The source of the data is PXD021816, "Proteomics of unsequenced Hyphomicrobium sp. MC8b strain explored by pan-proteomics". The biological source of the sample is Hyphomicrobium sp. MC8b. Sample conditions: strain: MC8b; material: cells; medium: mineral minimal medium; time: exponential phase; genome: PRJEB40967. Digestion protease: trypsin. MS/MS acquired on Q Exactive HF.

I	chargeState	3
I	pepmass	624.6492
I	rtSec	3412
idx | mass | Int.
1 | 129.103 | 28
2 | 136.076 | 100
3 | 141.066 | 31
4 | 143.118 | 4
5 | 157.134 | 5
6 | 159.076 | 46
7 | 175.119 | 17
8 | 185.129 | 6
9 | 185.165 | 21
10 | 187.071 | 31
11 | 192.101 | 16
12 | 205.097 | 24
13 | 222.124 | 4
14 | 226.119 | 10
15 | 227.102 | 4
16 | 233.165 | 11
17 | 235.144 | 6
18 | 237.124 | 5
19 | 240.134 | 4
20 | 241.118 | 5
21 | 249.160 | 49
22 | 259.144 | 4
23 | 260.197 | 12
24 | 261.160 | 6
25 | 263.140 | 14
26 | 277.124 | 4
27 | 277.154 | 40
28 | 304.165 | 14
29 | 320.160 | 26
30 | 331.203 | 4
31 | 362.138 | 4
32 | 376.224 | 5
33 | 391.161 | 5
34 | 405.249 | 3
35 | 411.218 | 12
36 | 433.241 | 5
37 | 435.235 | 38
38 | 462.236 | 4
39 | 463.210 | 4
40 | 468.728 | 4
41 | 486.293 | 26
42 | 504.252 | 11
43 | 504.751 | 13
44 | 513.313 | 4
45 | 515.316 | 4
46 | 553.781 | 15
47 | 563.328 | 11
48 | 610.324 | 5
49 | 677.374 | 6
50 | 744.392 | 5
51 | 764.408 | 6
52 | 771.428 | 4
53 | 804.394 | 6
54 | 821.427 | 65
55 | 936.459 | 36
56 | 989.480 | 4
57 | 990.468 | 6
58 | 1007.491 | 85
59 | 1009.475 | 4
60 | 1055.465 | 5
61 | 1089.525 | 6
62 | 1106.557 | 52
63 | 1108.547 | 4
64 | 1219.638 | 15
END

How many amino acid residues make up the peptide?
Its length is 17 residues.

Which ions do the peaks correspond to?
[(175.119, "y1 +R"), (435.235, "y3 +PY"), (563.328, "y4 +K"), (677.374, "y5 +N"), (764.408, "y6 +S"), (821.427, "y7 +G"), (411.218, "y7^2"), (936.459, "y8 +D"), (468.728, "y8^2"), (1007.491, "y9 +A"), (504.252, "y9^2"), (1106.557, "y10 +V"), (553.781, "y10^2"), (1219.638, "y11 +L"), (610.324, "y11^2"), (187.071, "b2 +GE"), (391.161, "b4 +FG"), (1108.547, "b11"), (804.394, "y7-NH3"), (989.480, "y9-H2O"), (990.468, "y9-NH3"), (1089.525, "y10-NH3"), (159.076, "a2"), (205.097, "FG internal"), (235.144, "VY-CO internal"), (249.160, "YL-CO internal"), (263.140, "VY internal"), (277.154, "YL internal"), (304.165, "FGV internal"), (320.160, "GVY internal"), (376.224, "VYL internal"), (433.241, "GVYL internal"), (136.076, "immonium Y"), (504.751, "y9^2 isotope")]

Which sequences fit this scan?
- GEFGVYLVADGSNKPYR	99%

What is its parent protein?
NADH-quinone oxidoreductase subunit D (nuoD, N0B1U8, Hyphomicrobium denitrificans), residues 338 to 354.

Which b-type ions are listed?
b2, b4 and b11.

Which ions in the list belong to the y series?
y1, y3, y4, y5, y6, y7, y8, y9, y10 and y11.